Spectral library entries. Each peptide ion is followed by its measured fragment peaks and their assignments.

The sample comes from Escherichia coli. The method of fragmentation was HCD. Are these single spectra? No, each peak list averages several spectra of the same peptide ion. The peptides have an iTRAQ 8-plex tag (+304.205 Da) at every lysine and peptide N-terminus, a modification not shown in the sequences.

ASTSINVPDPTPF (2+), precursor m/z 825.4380
m/z=102.056; int=2
m/z=110.072; int=8
m/z=136.076; int=4
m/z=139.087; int=4
m/z=141.094; int=2
m/z=141.103; int=3
m/z=143.101; int=4
m/z=145.101; int=4
m/z=145.110; int=2
m/z=147.109; int=5
m/z=149.117; int=4
m/z=153.103; int=2
m/z=157.098; int=3
m/z=158.082; int=2
m/z=160.089; int=2
m/z=161.111; int=2
m/z=162.095; int=3
m/z=163.098; int=5
m/z=163.112; int=3
m/z=165.119; int=2
m/z=166.087; int=2; id=y1+
m/z=166.102; int=9
m/z=171.113; int=10; id=int PT-CO
m/z=175.120; int=3
m/z=181.098; int=6; id=int PT-H2O
m/z=185.093; int=9; id=int PD-CO
m/z=199.109; int=10; id=int PT
m/z=201.184; int=8
m/z=203.184; int=3
m/z=205.191; int=4
m/z=209.093; int=3
m/z=213.088; int=15; id=int PD
m/z=219.195; int=7
m/z=221.194; int=2
m/z=223.202; int=4
m/z=259.095; int=5
m/z=263.140; int=100; id=y2+
m/z=305.208; int=5; id=whole tag
m/z=310.141; int=4; id=int PDP
m/z=323.221; int=2
m/z=364.188; int=2; id=y3+
m/z=374.172; int=5
m/z=376.248; int=15; id=b1+
m/z=393.179; int=4
m/z=411.190; int=11; id=int PDPT
m/z=443.231; int=4; id=y4-H2O+
m/z=451.314; int=7
m/z=461.242; int=4; id=y4+
m/z=463.279; int=4; id=b2+
m/z=546.316; int=2; id=b3-H2O+
m/z=550.380; int=2
m/z=564.330; int=5; id=b3+
m/z=623.366; int=3; id=a4+
m/z=633.353; int=6; id=b4-H2O+
m/z=651.360; int=11; id=b4+
m/z=673.320; int=4; id=y6+
m/z=746.438; int=4; id=b5-H2O+
m/z=764.443; int=8; id=b5+
m/z=850.491; int=3; id=a6+
m/z=878.489; int=37; id=b6+
m/z=949.559; int=5; id=a7+
m/z=977.557; int=24; id=b7+
m/z=979.549; int=2
m/z=1189.633; int=6; id=b9+
Confidence: 0.99

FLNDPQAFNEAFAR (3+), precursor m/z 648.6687
m/z=101.072; int=19; id=immonium Q
m/z=103.055; int=7
m/z=110.073; int=7
m/z=136.077; int=8
m/z=139.088; int=10
m/z=141.094; int=7
m/z=141.104; int=7
m/z=143.101; int=12
m/z=145.102; int=13
m/z=145.111; int=7
m/z=147.110; int=12
m/z=149.118; int=9
m/z=158.094; int=11; id=y1-NH3+
m/z=175.120; int=44; id=y1+
m/z=185.094; int=8
m/z=191.120; int=15; id=int AF-CO
m/z=195.079; int=7
m/z=196.062; int=6
m/z=198.125; int=12; id=int PQ-CO
m/z=201.185; int=20
m/z=205.192; int=9
m/z=219.115; int=11; id=int AF
m/z=219.195; int=17
m/z=223.203; int=6
m/z=226.120; int=61; id=int PQ
m/z=229.132; int=13; id=y2-NH3+
m/z=230.079; int=13; id=int ND
m/z=230.115; int=6
m/z=244.094; int=15; id=int NE
m/z=246.158; int=15; id=y2+
m/z=262.121; int=12; id=int FN
m/z=297.158; int=13; id=y5++
m/z=305.212; int=20; id=whole tag
m/z=306.111; int=6
m/z=315.133; int=12; id=int NEA
m/z=323.223; int=8
m/z=326.137; int=7
m/z=341.148; int=6; id=int DPQ
m/z=343.164; int=9; id=int LND
m/z=376.201; int=9; id=y3-NH3+
m/z=393.228; int=16; id=y3+
m/z=397.723; int=8
m/z=424.287; int=17; id=a1+
m/z=446.252; int=6; id=y4-H2O+
m/z=451.326; int=8
m/z=452.282; int=96; id=b1+
m/z=462.202; int=7; id=int AFNE
m/z=464.266; int=38; id=y4+
m/z=537.371; int=7; id=a2+
m/z=565.368; int=32; id=b2+
m/z=593.310; int=20; id=y5+
m/z=679.412; int=31; id=b3+
m/z=689.419; int=10
m/z=690.322; int=8; id=y12++
m/z=707.354; int=45; id=y6+
m/z=777.414; int=13; id=b4-NH3+
m/z=788.489; int=7
m/z=794.439; int=100; id=b4+
m/z=854.423; int=54; id=y7+
m/z=925.461; int=63; id=y8+
m/z=1019.558; int=8; id=b6+
m/z=1036.495; int=18; id=y9-NH3+
m/z=1053.521; int=14; id=y9+
m/z=1150.574; int=14; id=y10+
Confidence: 0.99

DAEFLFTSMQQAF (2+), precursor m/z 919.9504
m/z=101.072; int=36; id=immonium Q
m/z=104.054; int=42; id=immonium M
m/z=110.072; int=8
m/z=128.083; int=6
m/z=129.067; int=13
m/z=136.077; int=8
m/z=143.083; int=12
m/z=143.101; int=7
m/z=145.101; int=6
m/z=146.094; int=12
m/z=147.111; int=7
m/z=149.076; int=7
m/z=149.118; int=6
m/z=154.099; int=8
m/z=155.083; int=9
m/z=159.093; int=6
m/z=166.088; int=38; id=y1+
m/z=171.078; int=11
m/z=172.109; int=10; id=int QA-CO
m/z=182.094; int=9
m/z=191.086; int=16; id=int SM-CO
m/z=200.105; int=13; id=int QA
m/z=201.185; int=14
m/z=219.082; int=12; id=int SM
m/z=219.195; int=11
m/z=231.115; int=12
m/z=237.125; int=12; id=y2+
m/z=239.116; int=19
m/z=240.099; int=28
m/z=257.126; int=23; id=int QQ
m/z=259.095; int=10
m/z=260.109; int=24; id=int MQ
m/z=300.136; int=7
m/z=305.212; int=7; id=whole tag
m/z=311.138; int=11
m/z=318.148; int=6
m/z=328.164; int=7; id=int QQA
m/z=347.140; int=7; id=int SMQ
m/z=347.175; int=17; id=y3-H2O+
m/z=384.199; int=9
m/z=388.168; int=6; id=int MQQ
m/z=420.239; int=45; id=b1+
m/z=440.742; int=16
m/z=451.319; int=9
m/z=475.240; int=6; id=y4-H2O+
m/z=491.277; int=22; id=b2+
m/z=514.274; int=7
m/z=555.795; int=9
m/z=590.309; int=8
m/z=592.326; int=9; id=a3+
m/z=599.311; int=10
m/z=620.321; int=68; id=b3+
m/z=739.394; int=17; id=a4+
m/z=767.391; int=91; id=b4+
m/z=852.480; int=13; id=a5+
m/z=880.476; int=100; id=b5+
m/z=999.548; int=8; id=a6+
m/z=1027.546; int=38; id=b6+
m/z=1110.581; int=14; id=b7-H2O+
m/z=1128.598; int=12; id=b7+
m/z=1179.608; int=9
m/z=1197.617; int=21; id=b8-H2O+
m/z=1215.622; int=10; id=b8+
m/z=1328.654; int=8; id=b9-H2O+
Confidence: 0.99

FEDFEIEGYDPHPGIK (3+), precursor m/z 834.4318
m/z=102.056; int=7; id=immonium E
m/z=110.073; int=81; id=immonium H
m/z=136.077; int=27; id=immonium Y
m/z=139.088; int=13
m/z=141.094; int=9
m/z=141.104; int=11
m/z=143.101; int=17
m/z=145.102; int=20
m/z=145.111; int=12
m/z=147.110; int=18
m/z=149.118; int=12
m/z=155.083; int=5
m/z=157.099; int=8
m/z=159.105; int=7
m/z=161.112; int=8
m/z=162.105; int=5
m/z=163.099; int=6
m/z=163.112; int=11
m/z=165.119; int=6
m/z=166.063; int=42
m/z=166.103; int=13
m/z=175.121; int=14
m/z=201.185; int=48
m/z=203.185; int=13
m/z=205.192; int=15
m/z=207.126; int=36
m/z=219.195; int=42
m/z=221.196; int=9
m/z=223.203; int=13
m/z=235.121; int=95
m/z=249.054; int=6
m/z=259.094; int=10
m/z=267.065; int=6
m/z=305.212; int=22; id=whole tag
m/z=323.223; int=10
m/z=359.743; int=12; id=y4++
m/z=362.234; int=11
m/z=414.274; int=7
m/z=419.266; int=8
m/z=428.273; int=6; id=y5++
m/z=451.320; int=41; id=y1+
m/z=452.275; int=14
m/z=476.802; int=13; id=y6++
m/z=508.343; int=7
m/z=554.226; int=11
m/z=564.406; int=8; id=y2+
m/z=579.378; int=5
m/z=581.325; int=9; id=b2+
m/z=621.426; int=11; id=y3+
m/z=675.914; int=6
m/z=697.358; int=7
m/z=718.481; int=100; id=y4+
m/z=751.426; int=6
m/z=832.476; int=17
m/z=843.423; int=10; id=b4+
m/z=934.935; int=8
m/z=952.598; int=12; id=y6+
m/z=972.466; int=30; id=b5+
m/z=991.976; int=5
m/z=1002.588; int=23
m/z=1085.556; int=11; id=b6+
m/z=1214.596; int=8; id=b7+
m/z=1549.708; int=20; id=b10+
m/z=1551.689; int=9
Confidence: 0.99